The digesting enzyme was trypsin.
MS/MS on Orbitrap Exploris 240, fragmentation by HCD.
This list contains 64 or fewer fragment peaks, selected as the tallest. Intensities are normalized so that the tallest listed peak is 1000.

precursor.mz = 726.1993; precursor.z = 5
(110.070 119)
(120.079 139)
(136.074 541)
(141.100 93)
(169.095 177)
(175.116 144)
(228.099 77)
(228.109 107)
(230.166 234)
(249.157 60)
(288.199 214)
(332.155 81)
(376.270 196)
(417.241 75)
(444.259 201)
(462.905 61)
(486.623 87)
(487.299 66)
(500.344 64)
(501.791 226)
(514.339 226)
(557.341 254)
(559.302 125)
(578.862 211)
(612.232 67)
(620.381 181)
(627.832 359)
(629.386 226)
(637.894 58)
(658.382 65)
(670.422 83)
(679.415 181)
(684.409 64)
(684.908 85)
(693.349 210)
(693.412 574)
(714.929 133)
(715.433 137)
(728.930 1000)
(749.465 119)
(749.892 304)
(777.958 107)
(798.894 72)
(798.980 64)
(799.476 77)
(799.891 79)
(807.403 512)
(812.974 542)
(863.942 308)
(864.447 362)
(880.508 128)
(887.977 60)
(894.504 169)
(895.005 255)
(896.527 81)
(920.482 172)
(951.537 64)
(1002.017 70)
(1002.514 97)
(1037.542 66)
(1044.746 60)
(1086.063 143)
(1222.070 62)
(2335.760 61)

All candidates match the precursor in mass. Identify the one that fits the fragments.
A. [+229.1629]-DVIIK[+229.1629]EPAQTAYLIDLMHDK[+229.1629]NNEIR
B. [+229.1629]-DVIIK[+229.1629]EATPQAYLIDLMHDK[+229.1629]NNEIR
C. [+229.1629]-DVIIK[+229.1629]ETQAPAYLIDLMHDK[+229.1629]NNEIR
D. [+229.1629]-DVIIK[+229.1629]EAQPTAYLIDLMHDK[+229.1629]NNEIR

C, [+229.1629]-DVIIK[+229.1629]ETQAPAYLIDLMHDK[+229.1629]NNEIR. The counts of b and y ions that match are 18 for A, 18 for B, 22 for C and 18 for D.

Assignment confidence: 0.99
Explained peaks: b9^2 at 728.930, b8^2 at 693.412, b11^2 at 812.974, Y immonium at 136.074, y11^2 at 807.403, y12^2 M+1 at 864.447, y8^2 at 627.832, y12^2 at 863.942, y10^2 at 749.892, b12^2 M+1 at 895.005, b3 at 557.341, whole tag at 230.166, y6^2 at 501.791, b7^2 at 629.386, b5^2 at 514.339, y2 at 288.199, b6^2 at 578.862, y9^2 at 693.349, b2 at 444.259, b7-18^2 at 620.381, AP internal at 169.095, y13^2 at 920.482, b12^2 at 894.504, y1 at 175.116, y16^2 at 1086.063, y7^2 at 559.302, H immonium at 110.070, y14^2 M+1 at 1002.514, AP-28 internal at 141.100, b8-18^2 M+1 at 684.908, b4 at 670.422, PAY internal at 332.155, y3 at 417.241, y11-17^2 at 798.894, y14^2 at 1002.017, K[+229.1629]E internal at 487.299, y15^2 at 1037.542, b8-18^2 at 684.409